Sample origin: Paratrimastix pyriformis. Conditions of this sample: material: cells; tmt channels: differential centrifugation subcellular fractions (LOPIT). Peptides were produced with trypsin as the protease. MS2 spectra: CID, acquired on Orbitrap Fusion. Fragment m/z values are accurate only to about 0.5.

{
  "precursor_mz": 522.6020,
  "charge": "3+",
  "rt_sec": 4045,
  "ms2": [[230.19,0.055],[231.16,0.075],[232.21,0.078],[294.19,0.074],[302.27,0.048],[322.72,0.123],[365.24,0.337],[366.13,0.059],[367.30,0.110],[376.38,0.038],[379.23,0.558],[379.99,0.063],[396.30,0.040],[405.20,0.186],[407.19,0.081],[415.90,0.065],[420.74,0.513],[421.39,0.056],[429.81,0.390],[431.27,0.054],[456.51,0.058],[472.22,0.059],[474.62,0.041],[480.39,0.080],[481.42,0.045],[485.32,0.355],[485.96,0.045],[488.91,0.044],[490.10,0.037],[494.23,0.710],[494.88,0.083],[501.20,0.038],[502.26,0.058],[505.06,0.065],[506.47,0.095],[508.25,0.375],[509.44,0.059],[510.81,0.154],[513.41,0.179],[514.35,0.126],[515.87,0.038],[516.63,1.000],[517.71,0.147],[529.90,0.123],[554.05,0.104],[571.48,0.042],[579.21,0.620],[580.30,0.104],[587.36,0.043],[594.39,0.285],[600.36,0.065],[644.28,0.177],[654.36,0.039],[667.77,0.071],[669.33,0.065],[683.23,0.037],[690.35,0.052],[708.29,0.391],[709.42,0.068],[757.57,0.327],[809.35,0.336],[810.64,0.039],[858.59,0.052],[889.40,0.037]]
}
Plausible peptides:
#1 [TMT6plex]-HYGGLTEAEFGR (0.99)
Molecular formula: C67[13C]4H105N18[15N]O21; Calculated monoisotopic mass: 1564.7837 Da; Mass error: +0.3 ppm; From protein: E3 ubiquitin-protein ligase (PAPYR_5673, A0ABQ8UGX6); Protein positions: 2871-2882; Neutral mass: 1564.784 Da; Residues whose order the peaks leave open: Y2-G3, G11-R12
Ion assignments: 232.21 (y2+), 379.23 (y3+), 508.25 (y4+), 579.21 (y5+), 708.29 (y6+), 809.35 (y7+), 405.20 (y7++), 600.36 (y11++), 367.30 (b1+), 587.36 (b3+), 644.28 (b4+), 322.72 (b4++), 757.57 (b5+), 858.59 (b6+), 429.81 (b6++), 494.23 (b7++), 529.90 (b8++), 594.39 (b9++), 667.77 (b10++), 420.74 (b6-H2O++), 485.32 (b7-H2O++), 502.26 (a2+), 516.63 (prec-H2O+++), 509.44 (y4+ isotope), 580.30 (y5+ isotope), 709.42 (y6+ isotope)